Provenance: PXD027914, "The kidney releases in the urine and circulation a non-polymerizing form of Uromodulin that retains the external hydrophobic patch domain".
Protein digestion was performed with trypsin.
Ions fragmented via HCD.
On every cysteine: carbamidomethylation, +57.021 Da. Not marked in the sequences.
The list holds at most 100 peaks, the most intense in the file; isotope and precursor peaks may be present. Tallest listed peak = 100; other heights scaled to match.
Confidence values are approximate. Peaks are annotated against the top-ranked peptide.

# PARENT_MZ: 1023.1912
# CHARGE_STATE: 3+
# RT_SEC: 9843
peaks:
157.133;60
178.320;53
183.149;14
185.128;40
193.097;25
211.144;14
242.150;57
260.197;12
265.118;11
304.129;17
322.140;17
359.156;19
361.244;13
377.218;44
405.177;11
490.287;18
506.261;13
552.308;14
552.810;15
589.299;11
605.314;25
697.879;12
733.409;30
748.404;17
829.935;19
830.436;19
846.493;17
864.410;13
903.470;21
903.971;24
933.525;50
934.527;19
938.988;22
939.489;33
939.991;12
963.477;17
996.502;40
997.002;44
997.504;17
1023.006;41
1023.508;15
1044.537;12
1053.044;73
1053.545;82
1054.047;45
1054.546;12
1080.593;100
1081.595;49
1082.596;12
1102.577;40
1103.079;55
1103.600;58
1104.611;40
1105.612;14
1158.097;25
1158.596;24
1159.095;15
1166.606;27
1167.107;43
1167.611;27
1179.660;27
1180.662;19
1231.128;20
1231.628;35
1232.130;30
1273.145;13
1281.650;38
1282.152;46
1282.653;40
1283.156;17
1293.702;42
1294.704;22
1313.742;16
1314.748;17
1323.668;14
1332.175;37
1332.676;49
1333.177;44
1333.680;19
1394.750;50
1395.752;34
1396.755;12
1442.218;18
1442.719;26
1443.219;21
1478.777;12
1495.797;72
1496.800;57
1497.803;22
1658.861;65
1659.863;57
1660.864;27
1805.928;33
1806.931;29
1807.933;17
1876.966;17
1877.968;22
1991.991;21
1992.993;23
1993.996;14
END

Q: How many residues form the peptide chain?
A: 27 amino acid residues.

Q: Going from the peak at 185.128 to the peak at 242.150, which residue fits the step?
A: Observed 57.022, residue mass 57.021, matched to glycine (G).

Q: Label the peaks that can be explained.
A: y2 260.20; y3 361.24; y4 490.29; y5 605.31; y6 733.41; y7 846.49; y8 933.53; y9 1080.59; y10 1179.66; y11 1293.70; y12 1394.75; y12(2+) 697.88; y13 1495.80; y13(2+) 748.40; y14 1658.86; y14(2+) 829.94; y15 1805.93; y15(2+) 903.47; y16 1876.97; y16(2+) 938.99; y17 1991.99; y17(2+) 996.50; y18(2+) 1053.04; y19(2+) 1102.58; y20(2+) 1166.61; y21(2+) 1231.13; y22(2+) 1281.65; y23(2+) 1332.18; y25(2+) 1442.22; b2 185.13; b3 242.15; b5 506.26; b8 864.41; b9 963.48; y13-NH3 1478.78; y18-NH3(2+) 1044.54; y20-NH3(2+) 1158.10; y22-NH3(2+) 1273.15; y23-NH3(2+) 1323.67; b6-H2O 589.30; a2 157.13; int. YT 265.12; int. GYT-H2O 304.13; int. GYT 322.14; int. TEQ 359.16; y14(2+)+i 830.44; y15(2+)+i 903.97; y8+i 934.53; y16(2+)+i 939.49; y16(2+)+2i 939.99; y17(2+)+i 997.00; y17(2+)+2i 997.50; y18(2+)+i 1053.55; y18(2+)+2i 1054.05; y18(2+)+3i 1054.55; y9+i 1081.60; y9+2i 1082.60; y19(2+)+i 1103.08; y20-NH3(2+)+i 1158.60; y20-NH3(2+)+2i 1159.10; y20(2+)+i 1167.11; y20(2+)+2i 1167.61; y10+i 1180.66; y21(2+)+i 1231.63; y21(2+)+2i 1232.13; y22(2+)+i 1282.15; y22(2+)+2i 1282.65; y22(2+)+3i 1283.16; y11+i 1294.70; y23(2+)+i 1332.68; y23(2+)+2i 1333.18; y23(2+)+3i 1333.68; y12+i 1395.75; y12+2i 1396.76; y25(2+)+i 1442.72; y25(2+)+2i 1443.22; y13+i 1496.80; y13+2i 1497.80; y14+i 1659.86; y14+2i 1660.86; y15+i 1806.93; y15+2i 1807.93; y16+i 1877.97; y17+i 1992.99; y17+2i 1994.00

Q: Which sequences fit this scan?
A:
1) ALGYTTEQVLDAFYTTNVFSLKDETLK: 0.99